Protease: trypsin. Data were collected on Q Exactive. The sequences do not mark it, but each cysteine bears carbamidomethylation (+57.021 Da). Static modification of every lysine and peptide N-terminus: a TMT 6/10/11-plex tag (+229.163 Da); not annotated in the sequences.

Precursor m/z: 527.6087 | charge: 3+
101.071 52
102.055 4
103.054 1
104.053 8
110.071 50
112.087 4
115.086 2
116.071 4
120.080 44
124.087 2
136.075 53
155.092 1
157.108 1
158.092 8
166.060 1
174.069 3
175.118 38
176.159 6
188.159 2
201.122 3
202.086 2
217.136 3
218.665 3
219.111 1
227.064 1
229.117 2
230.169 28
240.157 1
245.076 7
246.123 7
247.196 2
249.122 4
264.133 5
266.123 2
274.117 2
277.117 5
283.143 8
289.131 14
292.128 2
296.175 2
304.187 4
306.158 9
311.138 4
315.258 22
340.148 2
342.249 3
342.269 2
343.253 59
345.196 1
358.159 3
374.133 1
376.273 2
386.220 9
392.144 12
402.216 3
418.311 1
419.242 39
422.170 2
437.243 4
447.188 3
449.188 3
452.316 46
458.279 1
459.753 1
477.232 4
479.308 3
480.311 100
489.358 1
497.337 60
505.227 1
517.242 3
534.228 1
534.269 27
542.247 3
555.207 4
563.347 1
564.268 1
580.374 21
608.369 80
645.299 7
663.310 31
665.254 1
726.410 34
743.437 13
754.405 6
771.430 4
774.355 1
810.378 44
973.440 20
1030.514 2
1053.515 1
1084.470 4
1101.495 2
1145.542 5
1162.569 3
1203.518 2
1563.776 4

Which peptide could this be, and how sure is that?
{"IHQYFEDIMR": "high"}

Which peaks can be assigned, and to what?
y1 = 175.12, y2 = 306.16, y3 = 419.24, y4 = 534.27, y5 = 663.31, y6 = 810.38, y7 = 973.44, y8 = 1101.50, b1 = 343.25, b2 = 480.31, b3 = 608.37, b4 = 771.43, b4++ = 386.22, b5++ = 459.75, b7 = 1162.57, y1-H2O = 157.11, y1-NH3 = 158.09, y2-NH3 = 289.13, y3-NH3 = 402.22, y4-NH3 = 517.24, y5-H2O = 645.30, y8-NH3 = 1084.47, y8-H2O++ = 542.25, b3-NH3++ = 296.18, b4-NH3 = 754.41, b6-NH3 = 1030.51, b7-NH3 = 1145.54, a1 = 315.26, a2 = 452.32, a3 = 580.37, a4 = 743.44, internal DI-CO = 201.12, internal ED-H2O = 227.06, internal DI = 229.12, internal ED = 245.08, internal FE-CO = 249.12, internal QY-CO = 264.13, internal HQ = 266.12, internal FE = 277.12, internal YF-CO = 283.14, internal QY = 292.13, internal YF = 311.14, internal EDI-H2O = 340.15, internal EDI = 358.16, internal FED-H2O = 374.13, internal FED = 392.14, internal FEDI = 505.23, internal YFED = 555.21, imm Q = 101.07, imm E = 102.06, imm M = 104.05, imm H = 110.07, imm R-NH3 = 112.09, imm F = 120.08, imm Y = 136.08, whole tag = 230.17

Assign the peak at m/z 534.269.
Ion: y4. m/z: 534.269. Corresponds to the last 4 residues (DIMR), charge 1+.

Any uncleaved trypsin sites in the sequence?
None were missed.

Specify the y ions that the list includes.
y1, y2, y3, y4, y5, y6, y7 and y8.

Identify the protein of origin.
Late endosomal/lysosomal adaptor and MAPK and MTOR activator 3 (NEMVEDRAFT_v1g239924, A7RQ93), residues 5 to 14.